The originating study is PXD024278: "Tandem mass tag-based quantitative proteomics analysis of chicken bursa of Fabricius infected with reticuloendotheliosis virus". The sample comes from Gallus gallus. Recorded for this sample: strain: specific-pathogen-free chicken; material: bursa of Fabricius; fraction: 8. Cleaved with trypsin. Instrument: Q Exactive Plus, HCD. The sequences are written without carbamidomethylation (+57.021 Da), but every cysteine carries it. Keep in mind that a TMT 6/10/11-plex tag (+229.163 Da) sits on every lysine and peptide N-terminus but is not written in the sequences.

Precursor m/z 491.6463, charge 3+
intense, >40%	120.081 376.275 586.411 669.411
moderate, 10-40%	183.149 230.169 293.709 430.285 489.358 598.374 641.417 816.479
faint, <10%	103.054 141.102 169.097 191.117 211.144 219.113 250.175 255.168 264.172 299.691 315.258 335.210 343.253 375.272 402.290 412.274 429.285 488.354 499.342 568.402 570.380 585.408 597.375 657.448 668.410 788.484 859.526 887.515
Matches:
1. ISPAAFAPLK (99%)
Modifications: only the fixed ones
Formula: C65[13C]8H119N13[15N]2O16
Matched intensity: 94%
Cleavages seen: 8 of 9
Protein match: Decorin (DCN, P28675)
Protein's organism: Gallus gallus
Precursor neutral mass: 1471.917 Da
Order not shown by the fragments: P3-A4
Identified fragments:
imm(F): 120.081
internal-PA-CO: 141.102
internal-PA: 169.097
internal-PL-CO: 183.149
internal-AF-CO: 191.117
internal-PL: 211.144
internal-AF: 219.113
cleaved tag: 230.169
y3²⁺: 293.709
a1: 315.258
b1: 343.253
y1: 376.275
a2: 402.290
b2-H2O: 412.274
b2: 430.285
y2: 489.358
a3: 499.342
y3-H2O: 568.402
a4: 570.380
y3: 586.411
b4: 598.374
a5: 641.417
y4: 657.448
b5: 669.411
a6: 788.484
b6: 816.479
a7: 859.526
b7: 887.515